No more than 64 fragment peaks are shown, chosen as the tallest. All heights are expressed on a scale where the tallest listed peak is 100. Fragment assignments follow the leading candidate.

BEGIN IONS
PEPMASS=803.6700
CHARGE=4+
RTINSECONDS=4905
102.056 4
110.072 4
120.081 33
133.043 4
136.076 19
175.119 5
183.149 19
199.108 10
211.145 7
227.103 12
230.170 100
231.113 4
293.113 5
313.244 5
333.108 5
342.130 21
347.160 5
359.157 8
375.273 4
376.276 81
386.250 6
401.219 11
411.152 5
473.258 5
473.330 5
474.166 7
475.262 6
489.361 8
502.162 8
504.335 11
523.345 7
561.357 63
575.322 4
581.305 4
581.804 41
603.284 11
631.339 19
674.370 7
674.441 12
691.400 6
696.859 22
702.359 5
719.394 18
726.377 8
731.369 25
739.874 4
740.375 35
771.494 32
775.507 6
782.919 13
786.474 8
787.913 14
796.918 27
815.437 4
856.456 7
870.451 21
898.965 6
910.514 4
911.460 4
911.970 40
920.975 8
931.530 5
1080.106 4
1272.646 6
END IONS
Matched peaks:
m/z 376.276: y1 +K(+229.16)
m/z 504.335: y2 +Q
m/z 561.357: y3 +G
m/z 674.441: y4 +I
m/z 771.494: y5 +P
m/z 386.250: y5²⁺
m/z 931.530: y6 +C(+57.02)
m/z 1272.646: y9 +PED
m/z 603.284: b3 +(+229.16)-EED
m/z 581.804: b6²⁺ +SK(+229.16)D
m/z 631.339: b7²⁺ +V
m/z 696.859: b8²⁺ +M
m/z 740.375: b9²⁺ +S
m/z 796.918: b10²⁺ +L
m/z 870.451: b11²⁺ +F
m/z 920.975: b12²⁺ +T
m/z 731.369: b9-H2O²⁺
m/z 787.913: b10-H2O²⁺
m/z 911.970: b12-H2O²⁺
m/z 183.149: int. PI-CO
m/z 199.108: int. PE-CO
m/z 211.145: int. PI
m/z 227.103: int. PE
m/z 342.130: int. PED
m/z 502.162: int. PEDC(+57.02)
m/z 102.056: imm(E)
m/z 120.081: imm(F)
m/z 133.043: imm(C(cam))
m/z 230.170: tag ion
Plausible peptides: {"(+229.16)-EEDSK(+229.16)DVMSLFTVPEDC(+57.02)PIGQK(+229.16)": 0.99}
Mods: a TMT 6/10/11-plex tag on the N-terminus, a TMT 6/10/11-plex tag on K5, carbamidomethylation on C17 and a TMT 6/10/11-plex tag on K22
Mass error: +3.5 ppm
Share of listed intensity explained: 75%
Bond coverage: 15 of 21
Protein's organism: Mus musculus
Precursor neutral mass: 3210.651 Da

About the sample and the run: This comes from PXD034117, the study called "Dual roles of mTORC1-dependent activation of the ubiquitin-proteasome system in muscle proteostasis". Origin (species): Mus musculus. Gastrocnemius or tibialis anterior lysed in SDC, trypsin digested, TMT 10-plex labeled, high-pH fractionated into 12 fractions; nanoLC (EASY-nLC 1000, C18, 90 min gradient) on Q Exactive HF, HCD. Conditions of this sample: material: skeletal muscle. The proteins were cleaved with trypsin. Which instrument? Q Exactive HF.